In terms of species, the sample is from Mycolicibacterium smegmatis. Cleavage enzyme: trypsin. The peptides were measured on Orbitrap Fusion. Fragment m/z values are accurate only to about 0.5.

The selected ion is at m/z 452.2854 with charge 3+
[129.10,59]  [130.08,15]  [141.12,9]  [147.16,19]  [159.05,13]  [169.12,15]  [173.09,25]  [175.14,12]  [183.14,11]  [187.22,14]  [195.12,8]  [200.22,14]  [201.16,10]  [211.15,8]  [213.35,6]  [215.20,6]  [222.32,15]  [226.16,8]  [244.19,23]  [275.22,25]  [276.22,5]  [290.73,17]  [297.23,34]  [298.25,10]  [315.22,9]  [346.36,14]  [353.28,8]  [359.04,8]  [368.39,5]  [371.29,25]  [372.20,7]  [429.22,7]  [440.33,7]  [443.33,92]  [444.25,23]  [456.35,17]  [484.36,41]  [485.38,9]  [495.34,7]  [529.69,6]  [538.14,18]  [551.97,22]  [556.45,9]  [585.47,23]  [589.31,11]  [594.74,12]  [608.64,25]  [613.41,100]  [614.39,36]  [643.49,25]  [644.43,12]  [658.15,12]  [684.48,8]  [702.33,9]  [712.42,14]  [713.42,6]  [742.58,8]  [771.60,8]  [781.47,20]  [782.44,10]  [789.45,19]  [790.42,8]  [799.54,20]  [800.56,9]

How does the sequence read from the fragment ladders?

Since the precursor at m/z 452.2854 has charge 3+, its neutral mass is 1353.834 Da.

Take water plus a proton (19.018) as the start and read the y series from the C-terminus:
y1 147.16: +128.14 = K/Q
y2 275.22: +128.06 = K/Q
y3 346.36: +71.14 = A
y4 443.33: +96.97 = P
y5 556.45: +113.12 = L/I
y6 643.49: +87.04 = S
y7 742.58: +99.09 = V
Subtracting the last y ion from MH+: 612.26 = a gap of unknown composition

Beginning at a proton (1.007), read the b ions from the N-terminus:
b 371.29: +370.28 = a gap of unknown composition
b 484.36: +113.07 = L/I
b 613.41: +129.05 = E
b 712.42: +99.01 = V
b 799.54: +87.12 = S

Partial sequence: <370.28>LEVSLPA(K/Q)(K/Q). Each L may be isoleucine.

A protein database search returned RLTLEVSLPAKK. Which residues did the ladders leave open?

370.28: RLT, 370.233 by calculation
Total: 1353.834 Da calculated, 1353.834 Da from the precursor.

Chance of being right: 0.99
Annotated peaks:
y1-H2O or a1	129.10
y1	147.16
y6+++	215.20
y4++	222.32
y2	275.22
y3	346.36
b3-H2O	353.28
b3	371.29
b3 isotope	372.20
y4	443.33
y4 isotope	444.25
b4	484.36
b4 isotope	485.38
y5	556.45
b5	613.41
b5 isotope	614.39
y6	643.49
y6 isotope	644.43
b6	712.42
b6 isotope	713.42
y7	742.58
b7-H2O	781.47
b7-H2O isotope	782.44
b7	799.54
b7 isotope	800.56